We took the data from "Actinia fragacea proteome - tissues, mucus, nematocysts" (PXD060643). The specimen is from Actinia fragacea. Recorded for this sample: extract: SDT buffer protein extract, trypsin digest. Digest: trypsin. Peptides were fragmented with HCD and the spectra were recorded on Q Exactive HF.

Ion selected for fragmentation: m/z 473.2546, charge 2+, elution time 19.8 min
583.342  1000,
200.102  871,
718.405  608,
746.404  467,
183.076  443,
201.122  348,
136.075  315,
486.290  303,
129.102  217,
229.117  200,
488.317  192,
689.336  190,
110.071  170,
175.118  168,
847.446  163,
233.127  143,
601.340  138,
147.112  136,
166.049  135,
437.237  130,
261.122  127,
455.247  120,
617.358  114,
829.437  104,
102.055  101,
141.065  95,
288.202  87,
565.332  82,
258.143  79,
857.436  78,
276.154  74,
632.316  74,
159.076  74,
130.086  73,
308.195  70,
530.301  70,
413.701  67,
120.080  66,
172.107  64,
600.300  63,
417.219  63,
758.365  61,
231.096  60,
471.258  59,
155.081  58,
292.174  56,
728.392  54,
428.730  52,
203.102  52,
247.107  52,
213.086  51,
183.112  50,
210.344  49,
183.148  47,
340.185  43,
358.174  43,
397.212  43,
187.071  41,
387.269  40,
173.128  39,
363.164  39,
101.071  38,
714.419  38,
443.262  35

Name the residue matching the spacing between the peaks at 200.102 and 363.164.
They sit 163.062 apart, and that matches tyrosine (Y) (residue mass 163.063).

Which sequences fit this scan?
AQYPPIEK
Confidence: very strong, 99%

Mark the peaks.
147.112: y1
276.154: y2
486.290: y4
583.342: y5
292.174: y5 2+
746.404: y6
200.102: b2
363.164: b3
129.102: y1-H2O
130.086: y1-NH3
258.143: y2-H2O
565.332: y5-H2O
728.392: y6-H2O
857.436: y7-NH3
428.730: y7-H2O 2+
183.076: b2-NH3
172.107: a2
233.127: internal-YP-CO
261.122: internal-YP
308.195: internal-PPI
340.185: internal-PIE
358.174: internal-YPP
437.237: internal-PPIE
471.258: internal-YPPI
101.071: imm Q
102.055: imm E
136.075: imm Y

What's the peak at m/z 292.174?
The annotation at m/z 292.174 is y5 2+, which stands for the last 5 residues (PPIEK), charge 2+.

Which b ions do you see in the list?
b2 and b3.

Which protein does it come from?
Dynein axonemal light chain 1 (LOC116297538, A0A6P8I1M7, Actinia tenebrosa), residues 32 to 39.

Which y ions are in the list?
y1, y2, y4, y5 and y6.